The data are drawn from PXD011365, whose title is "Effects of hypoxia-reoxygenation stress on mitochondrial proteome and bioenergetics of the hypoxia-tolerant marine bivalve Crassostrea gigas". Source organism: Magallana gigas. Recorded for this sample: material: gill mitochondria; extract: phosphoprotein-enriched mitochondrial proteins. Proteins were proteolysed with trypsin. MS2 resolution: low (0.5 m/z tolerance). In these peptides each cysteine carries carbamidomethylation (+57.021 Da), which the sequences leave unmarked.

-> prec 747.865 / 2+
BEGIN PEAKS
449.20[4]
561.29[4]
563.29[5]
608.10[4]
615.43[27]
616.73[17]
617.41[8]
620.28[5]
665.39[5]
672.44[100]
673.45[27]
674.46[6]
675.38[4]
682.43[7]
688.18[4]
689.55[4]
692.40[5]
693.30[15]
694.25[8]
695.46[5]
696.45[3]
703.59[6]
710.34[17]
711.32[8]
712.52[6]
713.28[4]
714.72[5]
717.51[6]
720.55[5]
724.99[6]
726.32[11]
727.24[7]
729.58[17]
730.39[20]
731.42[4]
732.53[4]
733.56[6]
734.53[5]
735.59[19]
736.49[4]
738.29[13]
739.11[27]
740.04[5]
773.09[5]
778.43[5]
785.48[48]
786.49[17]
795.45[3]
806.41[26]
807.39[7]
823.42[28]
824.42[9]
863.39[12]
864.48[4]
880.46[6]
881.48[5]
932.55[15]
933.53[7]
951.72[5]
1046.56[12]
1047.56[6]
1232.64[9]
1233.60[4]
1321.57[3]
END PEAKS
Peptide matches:
1. MMWNFLGPETLR (99%)
PTMs: none
Formula: C68H103N17O17S2
Calculated monoisotopic mass: 1493.7159 Da
Matched intensity: 67%
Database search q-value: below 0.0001
Protein's organism: Magallana gigas
Neutral mass: 1493.715 Da
Residues the ladder does not order: P8-R12
Ion assignments:
BEGIN PEAKS
449.20[4] (b3)
561.29[4] (?)
563.29[5] (b4)
608.10[4] (?)
615.43[27] (y5)
616.73[17] (y10++)
617.41[8] (?)
620.28[5] (?)
665.39[5] (?)
672.44[100] (y6)
673.45[27] (y6 isotope)
674.46[6] (?)
675.38[4] (?)
682.43[7] (?)
688.18[4] (?)
689.55[4] (?)
692.40[5] (b5-H2O)
693.30[15] (b5-NH3)
694.25[8] (b5-NH3 isotope)
695.46[5] (?)
696.45[3] (?)
703.59[6] (?)
710.34[17] (b5)
711.32[8] (b5 isotope)
712.52[6] (?)
713.28[4] (?)
714.72[5] (?)
717.51[6] (?)
720.55[5] (?)
724.99[6] (?)
726.32[11] (?)
727.24[7] (?)
729.58[17] (?)
730.39[20] (?)
731.42[4] (?)
732.53[4] (?)
733.56[6] (?)
734.53[5] (?)
735.59[19] (?)
736.49[4] (?)
738.29[13] (?)
739.11[27] (prec-H2O++)
740.04[5] (?)
773.09[5] (?)
778.43[5] (?)
785.48[48] (y7)
786.49[17] (y7 isotope)
795.45[3] (a6)
806.41[26] (b6-NH3)
807.39[7] (b6-NH3 isotope)
823.42[28] (b6)
824.42[9] (b6 isotope)
863.39[12] (b7-NH3)
864.48[4] (b7-NH3 isotope)
880.46[6] (b7)
881.48[5] (?)
932.55[15] (y8)
933.53[7] (y8 isotope)
951.72[5] (?)
1046.56[12] (y9)
1047.56[6] (y9 isotope)
1232.64[9] (y10)
1233.60[4] (y10 isotope)
1321.57[3] (?)
END PEAKS